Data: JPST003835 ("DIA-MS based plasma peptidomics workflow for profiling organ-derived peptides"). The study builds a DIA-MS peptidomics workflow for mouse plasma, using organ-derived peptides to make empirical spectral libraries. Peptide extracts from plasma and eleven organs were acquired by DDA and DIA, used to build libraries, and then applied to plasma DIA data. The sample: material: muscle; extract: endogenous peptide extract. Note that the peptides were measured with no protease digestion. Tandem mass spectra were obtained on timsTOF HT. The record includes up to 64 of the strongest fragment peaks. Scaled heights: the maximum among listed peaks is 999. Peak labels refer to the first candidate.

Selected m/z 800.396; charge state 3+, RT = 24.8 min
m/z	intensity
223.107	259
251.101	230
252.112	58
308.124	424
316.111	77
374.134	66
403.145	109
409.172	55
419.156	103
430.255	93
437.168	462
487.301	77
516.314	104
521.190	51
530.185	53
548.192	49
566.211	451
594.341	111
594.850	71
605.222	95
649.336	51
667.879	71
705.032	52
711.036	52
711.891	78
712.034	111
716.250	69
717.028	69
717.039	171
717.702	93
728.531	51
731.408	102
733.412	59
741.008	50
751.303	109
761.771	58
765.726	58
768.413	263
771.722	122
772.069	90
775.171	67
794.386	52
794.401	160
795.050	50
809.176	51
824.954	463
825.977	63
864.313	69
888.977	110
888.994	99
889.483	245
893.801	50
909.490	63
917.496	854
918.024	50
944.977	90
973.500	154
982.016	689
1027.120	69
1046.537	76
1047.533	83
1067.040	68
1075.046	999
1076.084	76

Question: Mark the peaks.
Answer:
y5	516.31
y7	731.41
y8++	430.26
y11++	594.34
y12++	667.88
y14++	768.41
y15++	824.95
y16++	888.98
y17++	917.50
y18++	982.02
y19++	1046.54
y20++	1075.05
y20+++	717.04
b2	251.10
b3	308.12
b4	437.17
b5	566.21
y18-NH3++	973.50
b4-H2O	419.16
b5-H2O	548.19
b6-H2O	605.22
a2	223.11
a4	409.17
parent-H2O+++	794.40

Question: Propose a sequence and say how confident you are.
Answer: SYGEEGQLNSFSQLKSQGAQLK
Confidence in the match: very strong